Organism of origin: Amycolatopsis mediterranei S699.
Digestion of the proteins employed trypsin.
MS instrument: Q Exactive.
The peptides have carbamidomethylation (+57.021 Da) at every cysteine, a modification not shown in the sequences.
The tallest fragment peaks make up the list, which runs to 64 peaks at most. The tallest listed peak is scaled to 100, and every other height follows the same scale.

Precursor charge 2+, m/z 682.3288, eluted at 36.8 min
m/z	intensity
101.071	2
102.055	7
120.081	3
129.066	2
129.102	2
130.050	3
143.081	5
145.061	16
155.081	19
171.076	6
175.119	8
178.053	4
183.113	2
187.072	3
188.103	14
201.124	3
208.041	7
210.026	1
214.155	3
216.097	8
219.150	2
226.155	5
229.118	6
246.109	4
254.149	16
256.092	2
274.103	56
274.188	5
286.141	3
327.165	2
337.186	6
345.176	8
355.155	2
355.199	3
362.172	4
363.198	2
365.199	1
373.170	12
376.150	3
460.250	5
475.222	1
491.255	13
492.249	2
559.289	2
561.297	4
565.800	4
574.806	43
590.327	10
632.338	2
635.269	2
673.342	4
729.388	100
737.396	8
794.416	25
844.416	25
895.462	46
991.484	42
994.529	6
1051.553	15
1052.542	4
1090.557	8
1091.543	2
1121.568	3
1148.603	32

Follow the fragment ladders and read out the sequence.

Precursor m/z 682.3288 at 2+ works out to 1362.643 Da neutral mass.

y ladder (C-terminus first), start = water + proton (19.018):
y1 175.119: +156.101 = R
y2 274.188: +99.069 = V
y ion 460.250: +186.062 = a gap that fits W, or A + D, or E + G (order open)
y ion 561.297: +101.047 = T
y ion 632.338: +71.041 = A
y ion 729.388: +97.050 = P
y ion 844.416: +115.028 = D
y ion 991.484: +147.068 = F
y ion 1090.557: +99.073 = V
Last y ion to whole peptide (MH+): 273.09 = a gap that fits S + W (order open)

b ladder, starting at 1.007 for a proton, read from the N-terminus:
b2 145.061: +144.054 = a gap that fits G + S (order open)
b3 274.103: +129.042 = E
b4 373.170: +99.067 = V
b6 635.269: +262.099 = a gap that fits D + F, or M + M (order open)

What the steps support is {144.054}EVFDPAT{186.062}VR; they leave the rest open.

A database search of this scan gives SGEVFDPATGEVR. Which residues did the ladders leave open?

The gap of 144.054 is SG, calculated 144.053.
The gap of 186.062 is GE, calculated 186.064.
The peptide's calculated mass is 1362.642 Da.

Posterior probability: 0.99
Assignments:
mz,ion
102.055,imm(E)
120.081,imm(F)
145.061,b2
175.119,y1
187.072,int. GE
201.124,int. EV-CO
229.118,int. EV
246.109,a3
256.092,b3-H2O
274.103,b3
274.188,y2
286.141,int. GEV
327.165,int. PATG
345.176,a4
355.155,b4-H2O
362.172,int. VFD
365.199,y7 2+
373.170,b4
460.250,y4
561.297,y5
632.338,y6
635.269,b6
729.388,y7
844.416,y8
991.484,y9
1090.557,y10